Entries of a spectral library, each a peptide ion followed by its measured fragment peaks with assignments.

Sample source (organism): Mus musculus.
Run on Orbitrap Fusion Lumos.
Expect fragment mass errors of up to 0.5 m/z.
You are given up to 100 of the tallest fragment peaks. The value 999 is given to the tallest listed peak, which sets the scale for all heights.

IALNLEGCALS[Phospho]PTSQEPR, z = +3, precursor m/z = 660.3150
120.2 | 322
129.0 | 269
130.1 | 345
136.1 | 299
147.1 | 349
155.1 | 260
157.1 | 714 <a2 or y1-18>
159.1 | 291
167.2 | 288 <b2-18>
169.0 | 336
175.1 | 483 <y1>
181.1 | 235
183.1 | 409
185.1 | 763 <b2>
186.0 | 245
187.1 | 241
195.1 | 308
197.1 | 229
199.1 | 279
200.1 | 278
201.1 | 348 <y3^2>
211.1 | 328
215.1 | 235
226.1 | 295
227.1 | 232
228.1 | 654
233.1 | 213
243.1 | 407
254.1 | 295 <y2-18>
260.1 | 249
261.1 | 278
272.2 | 696 <y2>
274.0 | 268
276.1 | 222
296.2 | 218
297.2 | 211
298.3 | 310 <b3>
299.1 | 353
300.1 | 263
312.2 | 333
317.1 | 316
318.2 | 213
320.1 | 463
323.4 | 215
341.2 | 311
357.2 | 304
359.1 | 218
376.2 | 223
381.1 | 273
397.3 | 219
399.2 | 392
401.2 | 299 <y3>
407.2 | 254
412.2 | 245 <b4>
414.3 | 242
415.3 | 369
416.1 | 256
427.2 | 219
433.2 | 290
438.5 | 437
442.4 | 376
451.6 | 281
453.2 | 269
470.2 | 445
472.2 | 228
486.4 | 215
489.3 | 284
508.5 | 225
514.5 | 227
529.1 | 313
543.4 | 215
547.4 | 245
559.3 | 249
562.4 | 402
595.5 | 221
599.4 | 220
605.3 | 213
611.3 | 239
614.3 | 235 <y12-98^2>
616.3 | 516 <y5>
617.2 | 337
618.4 | 437
633.3 | 215 <b13-98^2>
636.3 | 259
642.3 | 327
643.3 | 478
651.6 | 219
679.5 | 226
717.5 | 373 <y6>
743.5 | 235
814.4 | 507 <y7 or b8>
815.4 | 241
818.5 | 999
883.4 | 319 <y8-98>
889.5 | 977
959.5 | 226
996.5 | 414
997.5 | 292
1002.7 | 243
1227.5 | 527
Assignment confidence: 0.99